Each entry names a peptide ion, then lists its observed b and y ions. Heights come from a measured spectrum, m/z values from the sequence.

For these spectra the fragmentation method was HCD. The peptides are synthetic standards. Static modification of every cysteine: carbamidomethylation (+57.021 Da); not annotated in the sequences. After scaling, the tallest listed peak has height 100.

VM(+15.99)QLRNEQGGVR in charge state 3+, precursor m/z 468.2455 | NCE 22
247.111 = 17 [b2]
388.230 = 14 [y4]
444.224 = 10 [b7^2+]
458.241 = 14 [y8^2+]
508.253 = 10 [b8^2+]
514.783 = 17 [y9^2+]
516.289 = 7 [y5]
578.813 = 100 [y10^2+]
652.330 = 38 [y11^2+]

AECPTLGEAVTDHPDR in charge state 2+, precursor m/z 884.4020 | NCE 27
175.119 = 5 [y1]
361.118 = 36 [b3]
387.199 = 32 [y3]
524.258 = 38 [y4]
559.218 = 4 [b5]
655.820 = 5 [y12^2+]
672.302 = 13 [b6]
704.347 = 97 [y13^2+]
740.332 = 22 [y6]
784.362 = 100 [y14^2+]
839.401 = 16 [y7]
858.366 = 6 [b8]
910.438 = 22 [y8]
929.403 = 4 [b9]
1028.472 = 4 [b10]
1039.480 = 12 [y9]
1096.502 = 79 [y10]
1209.586 = 17 [y11]
1381.605 = 11 [b13]
1407.686 = 54 [y13]

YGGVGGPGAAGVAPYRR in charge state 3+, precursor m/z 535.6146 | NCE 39
175.119 = 31 [y1]
221.092 = 40 [b2]
278.114 = 48 [b3]
296.172 = 1 [y4^2+]
331.220 = 1 [y2]
331.690 = 2 [y5^2+]
381.224 = 1 [y6^2+]
409.735 = 4 [y7^2+]
445.254 = 5 [y8^2+]
480.772 = 4 [y9^2+]
509.283 = 9 [y10^2+]
557.809 = 34 [y11^2+]
586.320 = 25 [y12^2+]
591.336 = 8 [y4]
614.831 = 100 [y13^2+]
662.373 = 11 [y5]
664.365 = 11 [y14^2+]
692.876 = 23 [y15^2+]
721.387 = 45 [y16^2+]
761.442 = 2 [y6]
818.463 = 7 [y7]
889.500 = 7 [y8]
960.537 = 2 [y9]
1017.559 = 3 [y10]
1114.612 = 1 [y11]